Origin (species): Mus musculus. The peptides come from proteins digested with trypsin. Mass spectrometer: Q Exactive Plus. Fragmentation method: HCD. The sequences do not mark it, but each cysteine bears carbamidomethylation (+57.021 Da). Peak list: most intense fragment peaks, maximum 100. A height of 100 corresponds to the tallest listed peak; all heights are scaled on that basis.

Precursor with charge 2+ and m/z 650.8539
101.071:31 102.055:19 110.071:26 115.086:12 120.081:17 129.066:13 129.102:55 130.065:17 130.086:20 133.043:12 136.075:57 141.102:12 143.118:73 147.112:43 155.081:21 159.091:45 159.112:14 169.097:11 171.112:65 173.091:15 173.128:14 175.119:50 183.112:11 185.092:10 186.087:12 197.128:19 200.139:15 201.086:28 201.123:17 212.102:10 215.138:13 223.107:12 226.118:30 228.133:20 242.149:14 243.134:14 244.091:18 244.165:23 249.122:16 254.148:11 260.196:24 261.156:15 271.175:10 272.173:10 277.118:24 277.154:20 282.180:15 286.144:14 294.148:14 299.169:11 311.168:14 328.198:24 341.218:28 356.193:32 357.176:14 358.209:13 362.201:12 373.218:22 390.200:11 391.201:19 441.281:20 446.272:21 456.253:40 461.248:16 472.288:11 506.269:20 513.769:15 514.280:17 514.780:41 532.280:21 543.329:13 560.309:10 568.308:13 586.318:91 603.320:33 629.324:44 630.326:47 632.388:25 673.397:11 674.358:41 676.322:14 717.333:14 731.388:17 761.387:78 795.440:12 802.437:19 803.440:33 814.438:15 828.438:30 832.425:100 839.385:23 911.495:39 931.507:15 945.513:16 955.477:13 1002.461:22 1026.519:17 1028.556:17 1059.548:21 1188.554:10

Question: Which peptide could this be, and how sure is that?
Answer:
* LGAGGLASAAASAQR, 0.99

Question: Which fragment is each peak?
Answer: [(101.07, "imm(Q)"), (143.12, "a2"), (171.11, "b2"), (175.12, "y1"), (186.09, "int. GAG"), (228.13, "int. GGL"), (242.15, "b3"), (271.18, "a4"), (299.17, "b4"), (328.20, "a5"), (356.19, "b5"), (461.25, "y4"), (532.28, "y5"), (603.32, "y6"), (674.36, "y7"), (761.39, "y8"), (832.43, "y9"), (945.51, "y10"), (1059.55, "y12")]
Likely co-fragmented peptide: ISVYYNEATGGK, charge 2, m/z 651.32; its peaks: y1 147.11, b2 201.12, y3 261.16, y4 362.20, y7 676.32, y8 839.39, y11 1188.55